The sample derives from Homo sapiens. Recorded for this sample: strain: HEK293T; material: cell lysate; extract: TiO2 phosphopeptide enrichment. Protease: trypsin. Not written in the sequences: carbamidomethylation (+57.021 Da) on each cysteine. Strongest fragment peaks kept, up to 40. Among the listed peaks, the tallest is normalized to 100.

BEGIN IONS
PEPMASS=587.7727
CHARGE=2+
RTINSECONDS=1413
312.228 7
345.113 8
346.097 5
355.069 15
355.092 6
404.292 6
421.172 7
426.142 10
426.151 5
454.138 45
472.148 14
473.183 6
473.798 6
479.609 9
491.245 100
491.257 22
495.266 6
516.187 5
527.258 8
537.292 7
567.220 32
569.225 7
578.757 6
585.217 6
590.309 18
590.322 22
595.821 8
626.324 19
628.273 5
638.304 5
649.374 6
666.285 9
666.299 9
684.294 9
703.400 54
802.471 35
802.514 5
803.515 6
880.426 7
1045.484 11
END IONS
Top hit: EY[Phospho]VLVSQEK - 99%
Formula: C49H80N11O20P | Theoretical neutral mass: 1173.5319 Da | Mass error: -0.9 ppm | Intensity explained: 61% | Cleavages seen: 5 of 8 | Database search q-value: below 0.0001 | From protein: Zinc finger protein 516 (ZNF516, Q92618) | Taxon: Homo sapiens | Observed mass: 1173.531 Da | Order taken from the database: S6-K9
Explained peaks:
491.245,y4
590.309,y5
703.400,y6
802.471,y7
1045.484,y8
472.148,b3
684.294,b5
355.069,b2-H2O
454.138,b3-H2O
567.220,b4-H2O
666.285,b5-H2O
578.757,precursor-H2O²⁺
312.228,VLV internal